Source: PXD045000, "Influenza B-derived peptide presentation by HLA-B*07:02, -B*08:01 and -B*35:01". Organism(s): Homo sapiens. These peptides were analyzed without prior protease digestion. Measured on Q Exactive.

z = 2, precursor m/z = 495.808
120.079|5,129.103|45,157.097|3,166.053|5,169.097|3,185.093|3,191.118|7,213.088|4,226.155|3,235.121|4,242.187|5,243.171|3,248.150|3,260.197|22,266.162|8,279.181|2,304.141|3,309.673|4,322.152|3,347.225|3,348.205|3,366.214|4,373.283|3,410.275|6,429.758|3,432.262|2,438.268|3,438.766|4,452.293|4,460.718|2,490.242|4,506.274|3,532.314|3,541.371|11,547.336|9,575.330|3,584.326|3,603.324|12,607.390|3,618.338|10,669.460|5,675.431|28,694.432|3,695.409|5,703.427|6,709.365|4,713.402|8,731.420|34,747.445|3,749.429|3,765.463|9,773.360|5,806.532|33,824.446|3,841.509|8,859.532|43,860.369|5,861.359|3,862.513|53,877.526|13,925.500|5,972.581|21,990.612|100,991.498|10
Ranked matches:
1) KPASPHIKI - almost certain
Mods: none | Molecular formula: C46H79N13O11 | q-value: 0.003 | Organism: Homo sapiens | Measured neutral mass: 989.601 Da
Fragment matches:
mz,ion
226.155,b2+
242.187,y2-H2O+
243.171,y2-NH3+
260.197,y2+
279.181,b3-H2O+
304.141,internal SPH-H2O
309.673,b6++
322.152,internal SPH
348.205,internal PHI
366.214,b7++
373.283,y3+
490.242,internal PASPH
603.324,internal PASPHI
607.390,y5+
618.338,b6+
694.432,y6+
703.427,a7+
713.402,b7-H2O+
731.420,b7+
747.445,y7-H2O+
765.463,y7+
841.509,b8-H2O+
859.532,b8+
862.513,y8+
990.612,parent+